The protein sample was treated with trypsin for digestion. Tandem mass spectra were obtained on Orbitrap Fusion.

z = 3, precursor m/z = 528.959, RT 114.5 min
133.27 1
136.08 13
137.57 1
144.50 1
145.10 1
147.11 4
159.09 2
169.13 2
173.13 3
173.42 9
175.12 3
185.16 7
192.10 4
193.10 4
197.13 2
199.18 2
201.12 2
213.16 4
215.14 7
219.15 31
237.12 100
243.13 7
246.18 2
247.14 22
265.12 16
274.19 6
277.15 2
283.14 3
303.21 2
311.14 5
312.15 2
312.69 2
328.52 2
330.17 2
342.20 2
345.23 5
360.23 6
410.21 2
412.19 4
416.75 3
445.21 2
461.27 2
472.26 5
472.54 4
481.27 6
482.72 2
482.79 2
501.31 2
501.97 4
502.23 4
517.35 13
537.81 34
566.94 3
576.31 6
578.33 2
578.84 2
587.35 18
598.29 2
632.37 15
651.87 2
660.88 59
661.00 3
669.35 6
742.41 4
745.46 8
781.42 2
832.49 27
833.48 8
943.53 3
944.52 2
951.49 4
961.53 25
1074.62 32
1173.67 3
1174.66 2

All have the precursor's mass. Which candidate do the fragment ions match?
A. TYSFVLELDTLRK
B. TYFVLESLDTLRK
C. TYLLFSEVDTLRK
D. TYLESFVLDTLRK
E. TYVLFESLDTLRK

B, that is, TYFVLESLDTLRK.

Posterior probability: 99%
Fragment annotation:
| m/z | ion |
|---|---|
| 136.08 | immonium Y |
| 147.11 | y1 |
| 173.13 | int. SL-CO |
| 185.16 | int. VL-CO |
| 197.13 | int. TL-H2O |
| 201.12 | int. SL |
| 213.16 | int. VL |
| 215.14 | int. TL |
| 219.15 | int. FV-CO |
| 237.12 | a2 |
| 243.13 | int. LE |
| 247.14 | int. FV |
| 265.12 | b2 |
| 283.14 | int. YF-CO |
| 303.21 | y2 |
| 311.14 | int. YF |
| 312.15 | int. LES-H2O |
| 330.17 | int. LES |
| 342.20 | int. VLE |
| 360.23 | int. FVL |
| 410.21 | int. YFV |
| 412.19 | b3 |
| 416.75 | y7²⁺ |
| 472.26 | y8-H2O²⁺ |
| 481.27 | y8²⁺ |
| 517.35 | y4 |
| 537.81 | y9²⁺ |
| 578.33 | y10-H2O²⁺ |
| 578.84 | y10-H2O²⁺ 13C |
| 587.35 | y10²⁺ |
| 632.37 | y5 |
| 660.88 | y11²⁺ |
| 742.41 | y12²⁺ |
| 745.46 | y6 |
| 832.49 | y7 |
| 943.53 | y8-H2O |
| 961.53 | y8 |
| 1074.62 | y9 |
| 1173.67 | y10 |